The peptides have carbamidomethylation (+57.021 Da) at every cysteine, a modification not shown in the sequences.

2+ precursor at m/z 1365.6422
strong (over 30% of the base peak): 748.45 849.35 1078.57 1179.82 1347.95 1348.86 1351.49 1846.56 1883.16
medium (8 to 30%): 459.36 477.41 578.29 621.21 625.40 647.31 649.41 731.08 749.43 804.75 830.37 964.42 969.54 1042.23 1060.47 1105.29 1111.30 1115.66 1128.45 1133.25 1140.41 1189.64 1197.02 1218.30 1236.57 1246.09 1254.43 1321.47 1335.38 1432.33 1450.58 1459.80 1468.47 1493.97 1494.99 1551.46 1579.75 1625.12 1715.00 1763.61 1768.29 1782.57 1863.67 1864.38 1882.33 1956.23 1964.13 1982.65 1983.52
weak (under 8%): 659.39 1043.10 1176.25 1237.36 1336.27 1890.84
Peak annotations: 477.41 y4; 647.31 y6; 748.45 y7; 749.43 y7 M+1; 849.35 y8; 1060.47 y10-H2O; 1078.57 y10; 1179.82 y11; 1189.64 y22++; 1236.57 y12; 1351.49 y13; 1450.58 y14; 1551.46 b13; 1579.75 y15
Matches: {"[Acetyl]-YFPDVTVTWEVDGTTQTTGIENSK": 0.35, "something unlisted": 0.65}
Measured neutral mass: 2729.270 Da

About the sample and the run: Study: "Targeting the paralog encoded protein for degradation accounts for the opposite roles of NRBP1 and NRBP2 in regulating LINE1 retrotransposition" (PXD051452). Species of origin: Homo sapiens. Sample details: strain: MCF-7; material: cells; extract: immunoprecipitate, in-gel trypsin digest. Protease for the digest: trypsin. Low-resolution MS/MS; allow 0.5 m/z on fragment masses.